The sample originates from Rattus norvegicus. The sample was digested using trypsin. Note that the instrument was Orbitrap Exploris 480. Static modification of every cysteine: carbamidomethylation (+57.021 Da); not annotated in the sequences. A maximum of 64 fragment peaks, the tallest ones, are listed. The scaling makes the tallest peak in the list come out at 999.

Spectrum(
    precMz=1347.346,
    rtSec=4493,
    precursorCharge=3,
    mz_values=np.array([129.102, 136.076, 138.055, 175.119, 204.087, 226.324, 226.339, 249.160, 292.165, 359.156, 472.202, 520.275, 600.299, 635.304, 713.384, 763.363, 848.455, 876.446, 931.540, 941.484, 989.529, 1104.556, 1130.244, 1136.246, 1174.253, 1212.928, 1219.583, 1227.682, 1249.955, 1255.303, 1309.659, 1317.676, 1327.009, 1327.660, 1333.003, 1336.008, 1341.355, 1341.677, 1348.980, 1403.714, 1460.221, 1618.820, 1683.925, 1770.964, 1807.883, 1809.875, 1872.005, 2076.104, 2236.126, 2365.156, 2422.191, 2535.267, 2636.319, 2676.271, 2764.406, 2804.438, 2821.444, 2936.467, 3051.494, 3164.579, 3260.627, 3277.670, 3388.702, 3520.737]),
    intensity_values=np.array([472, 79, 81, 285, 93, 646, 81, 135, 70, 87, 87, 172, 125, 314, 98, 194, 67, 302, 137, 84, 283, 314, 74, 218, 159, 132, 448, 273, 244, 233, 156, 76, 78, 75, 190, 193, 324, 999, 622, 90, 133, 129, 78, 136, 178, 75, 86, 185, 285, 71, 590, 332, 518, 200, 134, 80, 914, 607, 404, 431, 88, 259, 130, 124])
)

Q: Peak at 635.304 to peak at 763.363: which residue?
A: A difference of 128.059 is observed; it matches glutamine (Q), residue mass 128.059.

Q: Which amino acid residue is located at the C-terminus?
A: Arginine, i.e. R.

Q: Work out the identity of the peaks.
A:
y1: 175.119
y9: 931.540
y12: 1227.682
y16: 1683.925
y17: 1770.964
y18: 1872.005
y20: 2076.104
y21: 2236.126
y22: 2365.156
y23: 2422.191
y24: 2535.267
y25: 2636.319
y26: 2764.406
y27: 2821.444
y28: 2936.467
y29: 3051.494
y30: 3164.579
y31: 3277.670
y33: 3520.737
b4: 520.275
b5: 635.304
b6: 763.363
b7: 876.446
b8: 989.529
b9: 1104.556
b10: 1219.583
b14: 1618.820
y25-18(2+): 1309.659
y28-17(2+): 1460.221
y31-17: 3260.627
y32-17: 3388.702
y34-17(2+): 1809.875
a2: 249.160
a7: 848.455
parent-17(3+): 1341.677
int(YK): 292.165
int(KDD): 359.156
int(DDQL): 472.202
imm(Y): 136.076

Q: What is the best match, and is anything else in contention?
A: LYKDDQLLDDGKTLGECGFTSQTARPQAPATVGLAFR (confidence 99%)

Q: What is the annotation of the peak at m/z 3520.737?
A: The ion y33 gives the peak at m/z 3520.737; it corresponds to the last 33 residues (DQLLDDGKTLGECGFTSQTARPQAPATVGLAFR), charge 1+.

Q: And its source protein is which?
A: Elongin-B (Elob, P62870), residues 44 to 80 (not unique: other genes encoding it, 2).

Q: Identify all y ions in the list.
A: y1, y9, y12, y16, y17, y18, y20, y21, y22, y23, y24, y25, y26, y27, y28, y29, y30, y31 and y33.